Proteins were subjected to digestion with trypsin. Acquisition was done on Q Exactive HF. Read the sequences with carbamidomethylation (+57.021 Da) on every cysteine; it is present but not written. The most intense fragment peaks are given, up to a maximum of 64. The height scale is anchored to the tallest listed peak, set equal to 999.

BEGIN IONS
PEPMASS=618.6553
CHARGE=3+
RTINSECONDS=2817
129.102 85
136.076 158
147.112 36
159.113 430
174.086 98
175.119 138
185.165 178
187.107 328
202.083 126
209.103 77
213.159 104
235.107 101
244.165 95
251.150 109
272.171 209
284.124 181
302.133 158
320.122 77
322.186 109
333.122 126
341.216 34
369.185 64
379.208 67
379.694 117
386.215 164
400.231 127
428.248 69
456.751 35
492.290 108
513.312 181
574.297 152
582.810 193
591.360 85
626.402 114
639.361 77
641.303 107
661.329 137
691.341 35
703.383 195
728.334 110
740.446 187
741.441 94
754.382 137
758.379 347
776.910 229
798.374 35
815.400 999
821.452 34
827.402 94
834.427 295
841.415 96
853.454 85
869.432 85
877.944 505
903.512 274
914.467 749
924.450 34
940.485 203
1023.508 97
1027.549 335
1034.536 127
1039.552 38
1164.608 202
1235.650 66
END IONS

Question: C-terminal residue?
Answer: It is arginine (R).

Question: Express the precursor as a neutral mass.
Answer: Multiplying (m/z − 1.00728) by 3 gives a neutral mass of 1852.944 Da.

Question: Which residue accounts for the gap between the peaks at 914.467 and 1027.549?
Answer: Measured gap 113.082 versus residue mass 113.084: a match to leucine or isoleucine (L/I).

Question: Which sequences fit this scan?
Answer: VSDFGLAHLVGPSSTPNR
Match probability: 99%
Next best: none in contention

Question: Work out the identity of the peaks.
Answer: 175.12 (y1), 386.22 (y3), 574.30 (y5), 661.33 (y6), 758.38 (y7), 379.69 (y7(2+)), 815.40 (y8), 914.47 (y9), 1027.55 (y10), 1164.61 (y11), 582.81 (y11(2+)), 1235.65 (y12), 703.38 (y14(2+)), 776.91 (y15(2+)), 834.43 (y16(2+)), 877.94 (y17(2+)), 187.11 (b2), 302.13 (b3), 827.40 (b8), 940.49 (b9), 1039.55 (b10), 369.19 (y3-NH3), 798.37 (y8-NH3), 869.43 (y17-NH3(2+)), 284.12 (b3-H2O), 159.11 (a2), 185.17 (int. LV-CO), 209.10 (int. AH), 213.16 (int. LV), 251.15 (int. HL), 320.12 (int. DFG), 322.19 (int. LAH), 379.21 (int. GLAH)

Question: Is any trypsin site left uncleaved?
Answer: There are none.